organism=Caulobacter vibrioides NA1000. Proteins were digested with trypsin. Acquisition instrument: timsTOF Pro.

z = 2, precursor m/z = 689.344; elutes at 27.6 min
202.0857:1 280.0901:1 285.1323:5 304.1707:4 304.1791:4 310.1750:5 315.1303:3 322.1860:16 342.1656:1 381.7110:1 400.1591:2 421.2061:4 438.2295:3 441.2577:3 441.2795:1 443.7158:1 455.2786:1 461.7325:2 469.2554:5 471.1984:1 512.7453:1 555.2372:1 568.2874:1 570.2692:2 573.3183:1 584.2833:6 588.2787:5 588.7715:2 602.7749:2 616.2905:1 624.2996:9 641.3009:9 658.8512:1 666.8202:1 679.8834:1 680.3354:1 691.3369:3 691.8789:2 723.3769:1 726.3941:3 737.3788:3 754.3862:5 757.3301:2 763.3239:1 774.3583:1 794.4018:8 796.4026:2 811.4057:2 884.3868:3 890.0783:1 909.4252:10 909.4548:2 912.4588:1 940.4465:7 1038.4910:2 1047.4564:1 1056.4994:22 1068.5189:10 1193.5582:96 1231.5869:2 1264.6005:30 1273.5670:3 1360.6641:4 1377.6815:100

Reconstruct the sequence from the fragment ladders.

Given a precursor m/z of 689.344 and a charge of 2+, the neutral mass equals 1376.673 Da.

We read the y series from the C-terminus, starting from water plus a proton (19.018):
y2 310.1750: +291.1572 = a gap consistent with K + Y
y3 438.2295: +128.0545 = Q
y? 624.2996: +186.0701 = a gap consistent with W, or A + D, or E + G
y? 737.3788: +113.0792 = L/I
y? 794.4018: +57.0230 = G
y? 909.4252: +115.0234 = D
y? 1056.4994: +147.0742 = F
y? 1193.5582: +137.0588 = H
y? 1264.6005: +71.0423 = A
End of the y ladder to MH+: 113.08 = L/I

b series (read from the N-terminus; start 1.007, a proton):
b? 322.1860: +321.1787 = an unassigned stretch
b? 469.2554: +147.0694 = F
b? 584.2833: +115.0279 = D
b? 641.3009: +57.0176 = G
b? 754.3862: +113.0853 = L/I
b? 811.4057: +57.0195 = G
b? 940.4465: +129.0408 = E
b? 1068.5189: +128.0724 = Q
b? 1231.5869: +163.0680 = Y
The last b ion falls 128.08 short of MH+ minus water, which corresponds to K

IAHFDGIGEQYK is the matched peptide, and its calculated mass is 1376.672 Da. Note that the steps do not separate L from I.

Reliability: secure, 99%
Fragment annotation:
- 285.1323: int. HF
- 304.1791: b3-18
- 310.1750: y2
- 315.1303: int. GEQ
- 322.1860: b3
- 400.1591: int. HFD
- 421.2061: y3-17
- 438.2295: y3
- 441.2577: a4
- 469.2554: b4
- 471.1984: int. AHFD
- 584.2833: b5
- 588.2787: y10-18^2
- 588.7715: y10-17^2
- 616.2905: b11^2
- 624.2996: y5
- 641.3009: b6
- 680.3354: precursor-18^2
- 726.3941: a7
- 737.3788: y6
- 754.3862: b7
- 794.4018: y7
- 811.4057: b8
- 909.4252: y8
- 912.4588: a9
- 940.4465: b9
- 1038.4910: y9-18
- 1056.4994: y9
- 1068.5189: b10
- 1193.5582: y10
- 1231.5869: b11
- 1264.6005: y11
- 1377.6815: precursor